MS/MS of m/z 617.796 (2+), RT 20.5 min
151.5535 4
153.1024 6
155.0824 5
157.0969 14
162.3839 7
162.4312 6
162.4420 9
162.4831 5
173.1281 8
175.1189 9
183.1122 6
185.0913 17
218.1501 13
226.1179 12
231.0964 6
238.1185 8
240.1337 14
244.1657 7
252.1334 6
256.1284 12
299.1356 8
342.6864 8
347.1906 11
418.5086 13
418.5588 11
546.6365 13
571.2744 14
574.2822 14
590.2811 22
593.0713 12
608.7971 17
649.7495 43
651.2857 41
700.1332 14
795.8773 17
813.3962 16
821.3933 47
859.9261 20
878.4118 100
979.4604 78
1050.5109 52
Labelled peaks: 175.1189: y1 +R | 651.2857: y6 | 821.3933: y8 +GL | 878.4118: y9 +G | 979.4604: y10 +T | 574.2822: y12^2+ +PA | 185.0913: b2 +SP | 256.1284: b3 +A | 238.1185: b3-H2O | 157.0969: a2 | 608.7971: parent-H2O^2+
Likeliest peptide: SPATGGLGTC[Carbamidomethyl]TGR
Reliability: 99%
Competing matches: none found
Molecular formula: C48H83N17O19S
Monoisotopic mass: 1233.5772 Da
Explained intensity: 48%
Cleavages seen: 7 of 12
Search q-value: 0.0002
Neutral mass: 1233.577 Da
Stretches of unproven order: G6-L7, G8-G12

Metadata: The sample originates from Carassius carassius. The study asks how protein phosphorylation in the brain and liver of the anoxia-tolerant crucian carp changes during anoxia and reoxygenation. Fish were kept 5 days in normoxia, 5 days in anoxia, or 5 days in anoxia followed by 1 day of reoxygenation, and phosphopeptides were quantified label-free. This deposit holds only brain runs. Sample conditions: material: brain; extract: phosphopeptides (TiO2 enrichment). Enzymatic digestion was performed using trypsin. Instrument for these spectra: Q Exactive.